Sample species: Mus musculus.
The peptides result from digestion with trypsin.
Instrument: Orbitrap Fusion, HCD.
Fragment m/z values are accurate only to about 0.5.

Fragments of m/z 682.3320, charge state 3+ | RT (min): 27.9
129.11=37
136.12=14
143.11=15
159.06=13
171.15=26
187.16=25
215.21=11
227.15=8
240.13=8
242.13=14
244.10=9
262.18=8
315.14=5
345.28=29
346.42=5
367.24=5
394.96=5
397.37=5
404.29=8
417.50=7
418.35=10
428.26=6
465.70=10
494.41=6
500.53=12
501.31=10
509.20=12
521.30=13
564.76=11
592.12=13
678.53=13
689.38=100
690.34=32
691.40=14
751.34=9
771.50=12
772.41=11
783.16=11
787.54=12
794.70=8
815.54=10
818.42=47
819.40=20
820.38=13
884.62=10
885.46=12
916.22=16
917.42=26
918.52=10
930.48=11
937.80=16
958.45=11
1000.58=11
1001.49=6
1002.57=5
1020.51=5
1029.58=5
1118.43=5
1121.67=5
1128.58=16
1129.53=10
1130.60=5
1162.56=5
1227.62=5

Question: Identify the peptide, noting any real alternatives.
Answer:
#1 VAAMKSPEADQVEPACGVSR | 0.99

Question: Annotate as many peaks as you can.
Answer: 262.18 is y2+, 418.35 is y4+, 521.30 is y5+, 689.38 is y7+, 818.42 is y8+, 917.42 is y9+, 171.15 is b2+, 242.13 is b3+, 187.16 is b4++, 885.46 is b9+, 1000.58 is b10+, 1128.58 is b11+, 564.76 is b11++, 1227.62 is b12+, 244.10 is y2-H2O+, 143.11 is a2+, 345.28 is a4+ or y7++, 690.34 is y7+ 13C, 819.40 is y8+ 13C, 918.52 is y9+ 13C, 1001.49 is b10+ 13C, 1129.53 is b11+ 13C

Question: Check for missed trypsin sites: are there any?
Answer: 1 in total, after K5.

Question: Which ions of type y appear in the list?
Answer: y2, y4, y5, y7, y8 and y9.

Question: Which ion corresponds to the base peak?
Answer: The m/z 689.38 peak is y7+, meaning the last 7 residues (PACGVSR), charge 1+.

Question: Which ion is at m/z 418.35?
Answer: That peak, m/z 418.35, is y4+: the last 4 residues (GVSR), charge 1+.